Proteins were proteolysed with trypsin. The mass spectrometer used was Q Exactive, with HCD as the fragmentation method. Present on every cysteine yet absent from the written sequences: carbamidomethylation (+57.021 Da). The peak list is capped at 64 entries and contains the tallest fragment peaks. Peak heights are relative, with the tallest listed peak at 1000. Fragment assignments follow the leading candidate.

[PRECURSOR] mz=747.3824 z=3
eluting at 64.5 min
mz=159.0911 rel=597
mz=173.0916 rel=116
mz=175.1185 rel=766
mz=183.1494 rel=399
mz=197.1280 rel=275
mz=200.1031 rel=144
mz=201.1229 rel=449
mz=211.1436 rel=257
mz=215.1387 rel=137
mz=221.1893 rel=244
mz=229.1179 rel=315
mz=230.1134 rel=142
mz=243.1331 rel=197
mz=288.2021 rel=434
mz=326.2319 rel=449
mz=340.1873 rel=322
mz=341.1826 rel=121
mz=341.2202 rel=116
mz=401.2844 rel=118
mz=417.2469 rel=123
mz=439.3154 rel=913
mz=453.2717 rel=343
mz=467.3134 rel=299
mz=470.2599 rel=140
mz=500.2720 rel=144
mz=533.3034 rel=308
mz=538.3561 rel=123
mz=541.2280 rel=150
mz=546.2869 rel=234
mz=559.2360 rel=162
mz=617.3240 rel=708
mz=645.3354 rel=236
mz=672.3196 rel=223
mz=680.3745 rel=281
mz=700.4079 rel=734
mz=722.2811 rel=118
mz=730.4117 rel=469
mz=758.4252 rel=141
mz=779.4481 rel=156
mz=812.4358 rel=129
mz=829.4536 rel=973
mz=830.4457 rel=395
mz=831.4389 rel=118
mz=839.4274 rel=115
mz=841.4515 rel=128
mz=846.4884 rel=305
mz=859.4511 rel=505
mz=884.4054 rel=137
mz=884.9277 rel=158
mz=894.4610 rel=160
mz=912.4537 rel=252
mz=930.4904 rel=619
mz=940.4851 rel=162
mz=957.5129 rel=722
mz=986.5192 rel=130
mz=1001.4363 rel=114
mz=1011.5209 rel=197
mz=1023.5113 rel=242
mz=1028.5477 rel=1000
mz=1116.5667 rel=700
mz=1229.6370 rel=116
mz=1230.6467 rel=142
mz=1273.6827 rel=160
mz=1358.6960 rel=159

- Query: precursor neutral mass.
  2239.125 Da; that is (m/z − 1.00728) times 3.

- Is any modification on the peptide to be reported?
  No, none to report.

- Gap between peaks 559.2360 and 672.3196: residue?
  The distance between the peaks is 113.0836, which fits the residue mass of leucine or isoleucine (L/I), 113.0841.

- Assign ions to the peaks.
  175.1185 [y1], 288.2021 [y2], 417.2469 [y3], 546.2869 [y4], 617.3240 [y5], 730.4117 [y6], 859.4511 [y7], 930.4904 [y8], 1116.5667 [y9], 1229.6370 [y10], 1358.6960 [y11], 841.4515 [y14^2+], 559.2360 [b6], 672.3196 [b7], 541.2280 [b6-18], 340.1873 [int PIE], 453.2717 [int LPIE], 159.0911 [imm. W], 1230.6467 [y10 isotope]

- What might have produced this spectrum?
  GDADSLLPIEIWAEIAEEIR [90%]

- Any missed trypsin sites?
  Missed sites: 0.

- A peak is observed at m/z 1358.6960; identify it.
  m/z 1358.6960 is y11: the last 11 residues (EIWAEIAEEIR), charge 1+.